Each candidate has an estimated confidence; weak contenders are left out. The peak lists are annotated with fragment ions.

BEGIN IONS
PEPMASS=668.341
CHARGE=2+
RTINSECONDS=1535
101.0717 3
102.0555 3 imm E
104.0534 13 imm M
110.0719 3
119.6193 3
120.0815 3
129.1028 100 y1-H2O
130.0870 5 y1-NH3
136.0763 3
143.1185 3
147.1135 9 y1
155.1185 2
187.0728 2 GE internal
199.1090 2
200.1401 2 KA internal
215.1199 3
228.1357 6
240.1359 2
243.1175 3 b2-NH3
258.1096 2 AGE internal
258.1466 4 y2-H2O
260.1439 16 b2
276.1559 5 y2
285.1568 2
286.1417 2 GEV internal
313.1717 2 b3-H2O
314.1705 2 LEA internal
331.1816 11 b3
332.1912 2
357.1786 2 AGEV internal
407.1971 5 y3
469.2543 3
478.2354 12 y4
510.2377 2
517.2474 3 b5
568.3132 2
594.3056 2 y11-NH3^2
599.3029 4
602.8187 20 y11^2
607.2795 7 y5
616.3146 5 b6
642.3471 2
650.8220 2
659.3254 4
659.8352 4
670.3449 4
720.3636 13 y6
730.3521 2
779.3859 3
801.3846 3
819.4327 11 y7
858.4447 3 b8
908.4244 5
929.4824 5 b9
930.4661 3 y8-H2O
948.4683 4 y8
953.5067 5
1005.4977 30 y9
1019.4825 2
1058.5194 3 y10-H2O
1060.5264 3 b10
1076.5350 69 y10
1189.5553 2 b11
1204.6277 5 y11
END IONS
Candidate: MKAGEVLEAMEK
Chance of being right: 0.99
Modifications: none
Theoretical neutral mass: 1334.6574 Da
Share of listed intensity explained: 82%
Backbone bonds with an ion: 11 of 11
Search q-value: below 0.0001
Source protein: Polyribonucleotide nucleotidyltransferase (pnp, A0A4V0YQN0)
Observed mass: 1334.667 Da

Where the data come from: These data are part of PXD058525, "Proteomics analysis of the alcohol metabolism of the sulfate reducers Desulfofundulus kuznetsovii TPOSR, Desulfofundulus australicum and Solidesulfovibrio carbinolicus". Sample conditions: material: cells; genotype: wild type; treatment: electron donor: methanol; dose: 20 mM; medium: sulfate basal medium with cobalt and vitamin B12; time: mid-exponential phase. Proteolysis was carried out with trypsin. Setup: Orbitrap Exploris 480, HCD.